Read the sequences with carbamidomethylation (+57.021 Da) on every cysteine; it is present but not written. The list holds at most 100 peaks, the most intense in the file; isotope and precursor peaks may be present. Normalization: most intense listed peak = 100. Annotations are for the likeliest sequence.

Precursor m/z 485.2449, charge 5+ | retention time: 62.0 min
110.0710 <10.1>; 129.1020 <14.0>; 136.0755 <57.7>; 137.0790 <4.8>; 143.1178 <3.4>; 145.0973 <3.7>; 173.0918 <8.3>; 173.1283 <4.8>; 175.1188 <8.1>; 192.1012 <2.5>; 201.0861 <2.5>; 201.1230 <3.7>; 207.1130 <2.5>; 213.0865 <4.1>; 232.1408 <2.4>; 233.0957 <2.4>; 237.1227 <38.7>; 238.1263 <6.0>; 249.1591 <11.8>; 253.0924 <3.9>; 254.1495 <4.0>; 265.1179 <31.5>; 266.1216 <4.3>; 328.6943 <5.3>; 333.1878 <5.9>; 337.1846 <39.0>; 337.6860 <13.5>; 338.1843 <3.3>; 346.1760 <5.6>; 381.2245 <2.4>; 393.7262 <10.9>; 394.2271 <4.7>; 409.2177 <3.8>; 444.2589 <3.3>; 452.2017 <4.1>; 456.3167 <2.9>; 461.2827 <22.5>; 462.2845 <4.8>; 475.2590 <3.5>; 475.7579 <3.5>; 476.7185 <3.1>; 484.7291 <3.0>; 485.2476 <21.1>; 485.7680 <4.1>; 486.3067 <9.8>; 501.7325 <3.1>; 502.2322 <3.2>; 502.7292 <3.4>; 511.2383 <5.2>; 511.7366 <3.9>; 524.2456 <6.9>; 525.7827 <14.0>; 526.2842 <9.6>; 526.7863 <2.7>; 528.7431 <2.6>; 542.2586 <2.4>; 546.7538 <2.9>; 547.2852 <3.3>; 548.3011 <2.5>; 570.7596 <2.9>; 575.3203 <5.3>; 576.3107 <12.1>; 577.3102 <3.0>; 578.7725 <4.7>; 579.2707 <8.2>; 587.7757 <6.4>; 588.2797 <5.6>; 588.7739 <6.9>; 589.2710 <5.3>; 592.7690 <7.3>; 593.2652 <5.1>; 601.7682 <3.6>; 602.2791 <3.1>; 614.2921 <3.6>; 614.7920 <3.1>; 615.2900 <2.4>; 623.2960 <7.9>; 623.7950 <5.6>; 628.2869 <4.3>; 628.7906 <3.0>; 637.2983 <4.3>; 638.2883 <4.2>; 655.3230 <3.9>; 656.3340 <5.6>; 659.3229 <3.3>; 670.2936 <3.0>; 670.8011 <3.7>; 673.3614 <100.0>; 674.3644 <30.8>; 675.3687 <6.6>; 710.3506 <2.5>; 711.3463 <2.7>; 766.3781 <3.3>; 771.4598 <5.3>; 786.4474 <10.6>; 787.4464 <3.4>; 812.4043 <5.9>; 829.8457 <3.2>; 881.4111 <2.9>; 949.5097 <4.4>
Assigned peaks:
m/z 110.0710: Imm-H
m/z 136.0755: Imm-Y
m/z 137.0790: Imm-Y isotope
m/z 145.0973: a2
m/z 173.0918: b2
m/z 173.1283: internal-TV-CO
m/z 175.1188: y1
m/z 201.1230: internal-TV
m/z 213.0865: internal-PD
m/z 232.1408: y2
m/z 237.1227: internal-TY-CO
m/z 238.1263: internal-TY-CO isotope
m/z 253.0924: internal-HD
m/z 254.1495: b3-H2O
m/z 265.1179: internal-TY
m/z 266.1216: internal-TY isotope
m/z 333.1878: y3
m/z 337.1846: y6 2+
m/z 337.6860: y6 2+ isotope
m/z 338.1843: internal-TVH
m/z 381.2245: a4
m/z 393.7262: y7 2+
m/z 394.2271: y7 2+ isotope
m/z 409.2177: b4
m/z 444.2589: y4-NH3
m/z 461.2827: y4
m/z 462.2845: y4 isotope
m/z 475.2590: y8 2+
m/z 475.7579: y8 2+ isotope
m/z 485.2476: parent 5+
m/z 511.2383: b10-H2O 2+
m/z 511.7366: b10-H2O 2+ isotope
m/z 524.2456: b5
m/z 525.7827: y9 2+
m/z 526.2842: y9 2+ isotope
m/z 526.7863: y9 2+ 2nd isotope
m/z 575.3203: y10 2+
m/z 576.3107: y5
m/z 577.3102: y5 isotope
m/z 592.7690: b11-H2O 2+
m/z 593.2652: b11-H2O 2+ isotope
m/z 628.2869: b12-H2O 2+
m/z 628.7906: b12-H2O 2+ isotope
m/z 637.2983: b12 2+
m/z 638.2883: b6
m/z 656.3340: y6-NH3
m/z 673.3614: y6
m/z 674.3644: y6 isotope
m/z 675.3687: y6 2nd isotope
m/z 766.3781: b7
m/z 786.4474: y7
m/z 787.4464: y7 isotope
m/z 881.4111: b8
m/z 949.5097: y8
Match: ATVHDNKDGTYAVTYIPDKTGR (near certain)
Formula: C105H164N30O36 | Calculated monoisotopic mass: 2421.1925 Da | Precursor error: -1.8 ppm | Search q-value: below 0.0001 | From protein: Filamin-B (Flnb, Q80X90) | Species: Mus musculus | Observed mass: 2421.188 Da

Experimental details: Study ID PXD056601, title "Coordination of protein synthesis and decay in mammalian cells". The sample comes from Mus musculus. Proteins were digested with trypsin. Instrument: Orbitrap Exploris 480 (fragmentation by HCD).